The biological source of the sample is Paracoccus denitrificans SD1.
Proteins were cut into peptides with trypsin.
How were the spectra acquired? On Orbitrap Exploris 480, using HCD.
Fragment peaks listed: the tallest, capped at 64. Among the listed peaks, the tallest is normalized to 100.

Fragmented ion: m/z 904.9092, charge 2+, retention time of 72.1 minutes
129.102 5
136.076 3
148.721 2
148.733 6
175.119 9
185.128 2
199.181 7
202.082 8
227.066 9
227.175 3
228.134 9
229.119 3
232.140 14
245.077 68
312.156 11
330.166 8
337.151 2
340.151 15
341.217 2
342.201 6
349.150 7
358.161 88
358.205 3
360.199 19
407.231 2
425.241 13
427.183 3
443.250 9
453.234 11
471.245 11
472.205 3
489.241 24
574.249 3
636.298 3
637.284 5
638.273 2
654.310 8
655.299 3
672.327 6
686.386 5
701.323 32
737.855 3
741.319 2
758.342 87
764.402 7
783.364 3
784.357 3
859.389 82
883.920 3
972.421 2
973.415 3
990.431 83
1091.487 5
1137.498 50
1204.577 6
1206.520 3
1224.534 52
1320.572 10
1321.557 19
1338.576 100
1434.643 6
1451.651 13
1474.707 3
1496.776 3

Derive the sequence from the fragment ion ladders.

Precursor: m/z 904.9092; charge: 2+; neutral mass: 1807.804 Da.

Starting from water plus a proton (19.018), the y series reads from the C-terminus:
y1 175.119: +156.101 = R
y2 232.140: +57.021 = G
y3 360.199: +128.059 = Q
y4 489.241: +129.042 = E
y6 701.323: +212.082 = a gap that fits D + P (order open)
y7 758.342: +57.019 = G
y8 859.389: +101.047 = T
y9 990.431: +131.042 = M
y10 1137.498: +147.067 = F
y11 1224.534: +87.036 = S
y12 1338.576: +114.042 = N
y13 1451.651: +113.075 = L/I
Intact peptide (MH+) less the final y ion: 357.16 = a stretch of undetermined residues

b-ion ladder, read starting at the N-terminus, from a single proton (1.007):
b2 245.077: +244.070 = a gap that fits D + E, or M(+15.99) + P (order open)
b3 358.161: +113.084 = L/I
b4 471.245: +113.084 = L/I
b 1320.572: +849.327 = a stretch of undetermined residues

From these steps alone: [244.070]LLNSFMTG[212.082]EQGR. L = Leu or Ile.

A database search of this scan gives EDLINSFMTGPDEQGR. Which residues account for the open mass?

Gap 244.070 -> ED (244.070)
Gap 212.082 -> PD (212.080)
Calculated mass 1807.805 Da; observed 1807.804 Da.

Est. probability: 0.99
Peaks accounted for: 175.119 is y1, 199.181 is internal LI-CO, 202.082 is internal NS, 227.066 is b2-H2O, 227.175 is internal LI, 228.134 is internal IN, 229.119 is internal DL, 232.140 is y2, 245.077 is b2, 330.166 is a3, 340.151 is b3-H2O, 341.217 is internal LIN, 342.201 is internal DLI, 349.150 is internal NSF, 358.161 is b3, 360.199 is y3, 443.250 is a4, 453.234 is b4-H2O, 471.245 is b4, 489.241 is y4, 654.310 is b6-H2O, 655.299 is b6-NH3, 701.323 is y6, 741.319 is y7-NH3, 758.342 is y7, 859.389 is y8, 972.421 is y9-H2O, 973.415 is y9-H2O 13C, 990.431 is y9, 1137.498 is y10, 1206.520 is y11-H2O, 1224.534 is y11, 1320.572 is b12, 1321.557 is y12-NH3, 1338.576 is y12, 1434.643 is y13-NH3, 1451.651 is y13